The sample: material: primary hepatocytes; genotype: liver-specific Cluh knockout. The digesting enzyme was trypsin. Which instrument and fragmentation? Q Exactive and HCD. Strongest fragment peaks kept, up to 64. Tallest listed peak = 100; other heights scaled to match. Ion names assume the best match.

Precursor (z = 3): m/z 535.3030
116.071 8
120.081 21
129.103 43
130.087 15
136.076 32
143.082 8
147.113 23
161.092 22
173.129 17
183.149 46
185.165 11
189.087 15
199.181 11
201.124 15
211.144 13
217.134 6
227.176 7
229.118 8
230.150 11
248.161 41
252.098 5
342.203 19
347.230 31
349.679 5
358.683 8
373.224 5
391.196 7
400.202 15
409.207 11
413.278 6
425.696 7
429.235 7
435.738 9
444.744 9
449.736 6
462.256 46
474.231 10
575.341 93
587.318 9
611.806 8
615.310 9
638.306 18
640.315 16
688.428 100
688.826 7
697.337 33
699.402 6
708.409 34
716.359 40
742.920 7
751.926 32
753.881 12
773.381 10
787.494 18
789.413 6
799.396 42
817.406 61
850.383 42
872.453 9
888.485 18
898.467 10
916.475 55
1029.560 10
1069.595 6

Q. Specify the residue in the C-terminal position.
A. K (lysine).

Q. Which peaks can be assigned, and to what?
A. 147.113 -> y1; 248.161 -> y2; 347.230 -> y3; 462.256 -> y4; 575.341 -> y5; 688.428 -> y6; 787.494 -> y7; 708.409 -> y12++; 751.926 -> y13++; 189.087 -> b2; 474.231 -> b4; 587.318 -> b5; 716.359 -> b6; 358.683 -> b6++; 817.406 -> b7; 409.207 -> b7++; 916.475 -> b8; 1029.560 -> b9; 129.103 -> y1-H2O; 130.087 -> y1-NH3; 230.150 -> y2-H2O; 116.071 -> y2-NH3++; 699.402 -> y12-H2O++; 742.920 -> y13-H2O++; 349.679 -> b6-H2O++; 799.396 -> b7-H2O; 400.202 -> b7-H2O++; 898.467 -> b8-H2O; 449.736 -> b8-H2O++; 161.092 -> a2; 789.413 -> a7; 888.485 -> a8; 173.129 -> internal TV-CO; 199.181 -> internal IL-CO; 201.124 -> internal TV; 227.176 -> internal IL; 229.118 -> internal LD; 342.203 -> internal ILD; 429.235 -> internal LDVT

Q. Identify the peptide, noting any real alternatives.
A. TSERLETVILDVTK, probability 99%

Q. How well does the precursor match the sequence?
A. The error is +2.7 ppm relative to the theoretical m/z of 535.3016.

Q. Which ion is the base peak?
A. For m/z 688.428, the assignment is y6: the last 6 residues (ILDVTK), charge 1+.

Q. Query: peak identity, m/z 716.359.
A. mz=716.359; ion=b6; description=the first 6 residues (TSERLE), charge 1+